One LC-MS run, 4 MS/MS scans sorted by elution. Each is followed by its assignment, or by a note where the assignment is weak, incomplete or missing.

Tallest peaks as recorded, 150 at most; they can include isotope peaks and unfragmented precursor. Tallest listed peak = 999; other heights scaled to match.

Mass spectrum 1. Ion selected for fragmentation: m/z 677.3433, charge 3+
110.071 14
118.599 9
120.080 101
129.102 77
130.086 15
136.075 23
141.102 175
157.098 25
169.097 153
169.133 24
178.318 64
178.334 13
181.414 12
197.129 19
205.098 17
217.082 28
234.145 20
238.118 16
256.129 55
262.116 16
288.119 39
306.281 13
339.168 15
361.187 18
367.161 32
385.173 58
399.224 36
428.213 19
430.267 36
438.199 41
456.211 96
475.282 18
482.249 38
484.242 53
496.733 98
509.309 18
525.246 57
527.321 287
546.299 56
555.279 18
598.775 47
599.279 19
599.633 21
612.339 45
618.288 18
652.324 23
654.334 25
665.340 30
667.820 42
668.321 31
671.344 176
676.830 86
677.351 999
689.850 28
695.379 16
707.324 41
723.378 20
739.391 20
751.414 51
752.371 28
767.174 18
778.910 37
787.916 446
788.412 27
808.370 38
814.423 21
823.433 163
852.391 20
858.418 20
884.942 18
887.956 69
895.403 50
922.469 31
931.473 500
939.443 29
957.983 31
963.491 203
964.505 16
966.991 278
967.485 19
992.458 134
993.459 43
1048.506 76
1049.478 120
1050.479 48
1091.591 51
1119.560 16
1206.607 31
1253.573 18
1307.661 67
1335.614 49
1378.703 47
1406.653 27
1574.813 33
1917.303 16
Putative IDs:
1. PASEAPVATDKPDSHPPVSK	confident
Mods: none
Specificity: one end was not made by the enzyme
Identified fragments: 110.07 = immonium H, 129.10 = y1-H2O, 130.09 = y1-NH3, 141.10 = a2, 169.10 = b2, 169.13 = int PV-CO, 197.13 = int PV, 217.08 = int SE, 234.15 = y2, 238.12 = b3-H2O, 256.13 = b3, 288.12 = int ASE, 367.16 = b4-H2O, 385.17 = b4, 428.21 = a5, 430.27 = y4, 438.20 = b5-H2O, 456.21 = b5, 482.25 = y9++, 484.24 = int PVATD, 509.31 = y5-H2O, 527.32 = y5, 546.30 = y10++, 612.34 = int PVATDK, 652.32 = b7, 654.33 = y12++, 671.34 = p-H2O+++, 677.35 = p+++, 689.85 = y13++, 695.38 = a8, 723.38 = b8, 739.39 = y14++, 751.41 = y7, 778.91 = y15-H2O++, 787.92 = y15++, 788.41 = y15++ isotope, 814.42 = y16-H2O++, 823.43 = y16++, 887.96 = y17++, 922.47 = y18-H2O++, 931.47 = y18++, 939.44 = b10, 957.98 = y19-H2O++, 963.49 = y9, 966.99 = y19++, 967.49 = y19++ isotope, 1091.59 = y10, 1206.61 = y11, 1307.66 = y12, 1378.70 = y13, 1574.81 = y15

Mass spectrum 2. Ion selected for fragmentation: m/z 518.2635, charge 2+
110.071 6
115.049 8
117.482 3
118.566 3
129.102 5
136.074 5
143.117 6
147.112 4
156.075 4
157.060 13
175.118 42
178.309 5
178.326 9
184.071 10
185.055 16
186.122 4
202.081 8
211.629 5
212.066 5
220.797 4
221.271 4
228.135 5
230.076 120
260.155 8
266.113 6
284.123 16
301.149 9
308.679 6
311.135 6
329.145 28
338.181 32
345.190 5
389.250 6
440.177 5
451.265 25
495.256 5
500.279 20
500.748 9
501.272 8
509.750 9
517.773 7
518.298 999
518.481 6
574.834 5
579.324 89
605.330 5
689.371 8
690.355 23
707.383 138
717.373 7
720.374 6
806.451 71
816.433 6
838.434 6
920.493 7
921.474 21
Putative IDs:
1. NN[Deamidated]VQQLYR	leaning
2. N[Deamidated]NVQQLYR	doubtful
The fragments leave the site open.
Identified fragments (first sequence): 136.07 = immonium Y, 175.12 = y1, 202.08 = a2, 212.07 = b2-H2O, 228.14 = int VQ, 230.08 = b2, 301.15 = a3, 311.14 = b3-H2O, 329.15 = b3, 338.18 = y2, 440.18 = b4-NH3, 451.27 = y3, 509.75 = p-NH3++, 579.32 = y4, 690.36 = y5-NH3, 707.38 = y5, 806.45 = y6, 921.47 = y7

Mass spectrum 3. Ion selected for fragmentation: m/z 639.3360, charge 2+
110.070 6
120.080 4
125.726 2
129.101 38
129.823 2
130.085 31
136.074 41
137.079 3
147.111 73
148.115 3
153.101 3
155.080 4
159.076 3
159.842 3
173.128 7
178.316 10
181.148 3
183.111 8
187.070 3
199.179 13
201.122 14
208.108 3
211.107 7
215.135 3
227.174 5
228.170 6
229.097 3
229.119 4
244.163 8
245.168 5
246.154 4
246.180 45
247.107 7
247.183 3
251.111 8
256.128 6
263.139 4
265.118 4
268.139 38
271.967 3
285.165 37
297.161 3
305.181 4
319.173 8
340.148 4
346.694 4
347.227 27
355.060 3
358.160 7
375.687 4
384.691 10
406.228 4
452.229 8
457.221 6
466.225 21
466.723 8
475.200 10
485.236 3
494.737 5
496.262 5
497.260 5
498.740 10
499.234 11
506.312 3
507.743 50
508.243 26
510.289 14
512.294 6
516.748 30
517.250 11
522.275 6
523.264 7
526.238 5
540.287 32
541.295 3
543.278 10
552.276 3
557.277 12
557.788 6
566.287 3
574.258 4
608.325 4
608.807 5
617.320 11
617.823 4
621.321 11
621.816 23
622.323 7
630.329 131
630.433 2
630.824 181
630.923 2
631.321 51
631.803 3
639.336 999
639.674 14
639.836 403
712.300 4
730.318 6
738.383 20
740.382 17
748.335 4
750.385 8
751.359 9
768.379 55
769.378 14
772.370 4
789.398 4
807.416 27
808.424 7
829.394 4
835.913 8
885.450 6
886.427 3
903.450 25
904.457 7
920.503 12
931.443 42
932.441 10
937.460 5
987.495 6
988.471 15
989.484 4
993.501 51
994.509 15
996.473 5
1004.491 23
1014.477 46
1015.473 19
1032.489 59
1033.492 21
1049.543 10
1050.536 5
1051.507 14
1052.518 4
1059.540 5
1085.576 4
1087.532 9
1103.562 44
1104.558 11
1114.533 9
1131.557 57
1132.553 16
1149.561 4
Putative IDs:
1. QRPGTPMYTVK	confident
Mods: none
Specificity: one end was not made by the enzyme
Identified fragments: 129.10 = y1-H2O, 130.09 = y1-NH3, 136.07 = immonium Y, 137.08 = immonium Y isotope, 147.11 = y1, 148.12 = y1 isotope, 155.08 = int PG, 159.08 = int GT, 173.13 = int TV-CO, 183.11 = int TV-H2O, 201.12 = int TV, 228.17 = y2-H2O, 246.18 = y2, 247.11 = int YT-H2O, 247.18 = y2 isotope, 256.13 = int PGT, 265.12 = int YT, 268.14 = b2-NH3, 285.17 = b2, 319.17 = b6++, 347.23 = y3, 375.69 = b7-H2O++, 384.69 = b7++, 457.22 = b8-H2O++, 466.23 = b8++, 466.72 = b8++ isotope, 507.74 = b9-H2O++, 508.24 = b9-H2O++ isotope, 510.29 = y4, 512.29 = a5, 516.75 = b9++, 517.25 = b9++ isotope, 522.28 = b5-H2O, 523.26 = b5-NH3, 540.29 = b5, 557.28 = b10-H2O++, 566.29 = b10++, 630.33 = p-H2O++, 630.82 = p-NH3++, 631.32 = p-NH3++ isotope, 639.34 = p++, 639.84 = p++ isotope, 738.38 = y6, 740.38 = a7, 751.36 = b7-NH3, 768.38 = b7, 769.38 = b7 isotope, 903.45 = a8, 904.46 = a8 isotope, 931.44 = b8, 932.44 = b8 isotope, 993.50 = y9, 994.51 = y9 isotope, 1004.49 = a9, 1014.48 = b9-H2O, 1015.47 = b9-H2O isotope, 1032.49 = b9, 1033.49 = b9 isotope, 1103.56 = a10, 1104.56 = a10 isotope, 1114.53 = b10-NH3, 1131.56 = b10, 1132.55 = b10 isotope

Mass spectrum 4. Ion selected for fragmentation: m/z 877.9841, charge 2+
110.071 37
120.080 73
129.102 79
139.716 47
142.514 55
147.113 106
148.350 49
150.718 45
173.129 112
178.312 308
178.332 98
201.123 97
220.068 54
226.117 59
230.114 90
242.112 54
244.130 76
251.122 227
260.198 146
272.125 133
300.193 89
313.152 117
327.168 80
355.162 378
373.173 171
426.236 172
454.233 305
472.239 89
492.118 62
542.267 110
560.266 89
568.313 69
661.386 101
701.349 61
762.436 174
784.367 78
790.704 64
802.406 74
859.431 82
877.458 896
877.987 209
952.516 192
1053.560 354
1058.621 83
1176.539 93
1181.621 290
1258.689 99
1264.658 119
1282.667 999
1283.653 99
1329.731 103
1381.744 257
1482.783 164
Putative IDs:
1. PSGALAAETNTLNGVVLK	fairly confident
Mods: none
Identified fragments: 129.10 = y1-H2O, 147.11 = y1, 242.11 = b3, 260.20 = y2, 313.15 = b4, 426.24 = b5, 568.31 = b7, 877.99 = p++, 1058.62 = y10, 1258.69 = y12, 1329.73 = y13

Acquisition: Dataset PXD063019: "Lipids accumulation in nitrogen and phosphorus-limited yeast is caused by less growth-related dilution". Organisms in this study: Yarrowia lipolytica and Rhodotorula toruloides. Sample details: strain: IFO0880; material: cells; method: label-free data-dependent acquisition, Orbitrap Fusion Lumos. Proteolysis was carried out with trypsin. The fragments were produced by HCD.